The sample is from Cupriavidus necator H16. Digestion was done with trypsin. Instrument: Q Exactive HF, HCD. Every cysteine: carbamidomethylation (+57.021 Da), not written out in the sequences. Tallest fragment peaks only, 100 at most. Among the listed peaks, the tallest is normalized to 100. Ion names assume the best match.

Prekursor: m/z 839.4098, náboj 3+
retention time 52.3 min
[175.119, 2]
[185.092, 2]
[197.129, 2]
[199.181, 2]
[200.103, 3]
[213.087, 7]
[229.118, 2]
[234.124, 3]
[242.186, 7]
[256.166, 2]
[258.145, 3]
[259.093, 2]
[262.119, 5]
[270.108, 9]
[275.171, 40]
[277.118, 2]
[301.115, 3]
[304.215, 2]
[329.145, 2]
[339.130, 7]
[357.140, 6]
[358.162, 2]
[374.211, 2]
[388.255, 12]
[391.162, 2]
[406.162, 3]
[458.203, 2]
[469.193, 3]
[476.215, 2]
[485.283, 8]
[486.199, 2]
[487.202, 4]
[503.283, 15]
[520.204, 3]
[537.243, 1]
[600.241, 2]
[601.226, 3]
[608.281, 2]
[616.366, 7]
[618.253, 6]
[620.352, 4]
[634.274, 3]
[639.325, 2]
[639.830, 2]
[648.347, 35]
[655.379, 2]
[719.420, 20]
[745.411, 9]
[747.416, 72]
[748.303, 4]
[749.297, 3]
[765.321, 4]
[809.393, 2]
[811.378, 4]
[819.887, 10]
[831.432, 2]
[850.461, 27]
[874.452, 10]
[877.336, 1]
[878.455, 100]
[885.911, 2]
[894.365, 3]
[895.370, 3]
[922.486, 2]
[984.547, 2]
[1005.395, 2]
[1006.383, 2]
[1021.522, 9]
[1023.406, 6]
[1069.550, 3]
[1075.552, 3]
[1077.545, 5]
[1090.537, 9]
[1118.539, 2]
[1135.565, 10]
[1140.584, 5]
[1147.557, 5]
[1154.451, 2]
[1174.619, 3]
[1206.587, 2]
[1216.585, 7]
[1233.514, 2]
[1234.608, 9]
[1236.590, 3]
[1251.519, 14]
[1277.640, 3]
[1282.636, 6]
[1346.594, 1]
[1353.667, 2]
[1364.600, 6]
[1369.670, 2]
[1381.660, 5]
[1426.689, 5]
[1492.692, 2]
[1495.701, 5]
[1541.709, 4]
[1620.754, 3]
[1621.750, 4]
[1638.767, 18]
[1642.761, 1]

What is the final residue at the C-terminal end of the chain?
Residue: glutamine (Q).

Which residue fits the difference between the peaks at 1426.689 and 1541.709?
Delta = 115.020; match: aspartate (D) (residue mass 115.027).

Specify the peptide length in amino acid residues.
22 residues.

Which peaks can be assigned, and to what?
275.171 y2 +KQ | 388.255 y3 +I | 503.283 y4 +D | 616.366 y5 +I | 745.411 y6 +E | 874.452 y7 +E | 1021.522 y8 +F | 1135.565 y9 +N | 1282.636 y10 +F | 1369.670 y11 +S | 1426.689 y12 +G | 1541.709 y13 +D | 1638.767 y14 +P | 819.887 y14++ | 485.283 b5 | 648.347 b6 +Y | 747.416 b7 +V | 374.211 b7++ | 878.455 b8 +M | 1090.537 b10 +PD | 1147.557 b11 +G | 1381.660 b13 +SF | 1495.701 b14 +N | 1642.761 b15 +F | 258.145 y2-NH3 | 1118.539 y9-NH3 | 1620.754 y14-H2O | 1621.750 y14-NH3 | 811.378 y14-NH3++ | 1216.585 b12-H2O | 620.352 a6 | 719.420 a7 | 850.461 a8 | 1353.667 a13 | 185.092 int PD-CO | 213.087 int PD | 229.118 int ID | 234.124 int FN-CO | 242.186 int IK | 259.093 int EE | 262.119 int FN | 270.108 int PDG | 277.118 int FE | 357.140 int PDGS | 358.162 int EID | 391.162 int NFE | 406.162 int FEE | 487.202 int EEID | 520.204 int NFEE | 618.253 int PDGSFN

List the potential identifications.
RLSGAYVMPDGSFNFEEIDIKQ
Probability: 0.99
Other candidates: none

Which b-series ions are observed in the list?
b5, b6, b7, b8, b10, b11, b13, b14 and b15.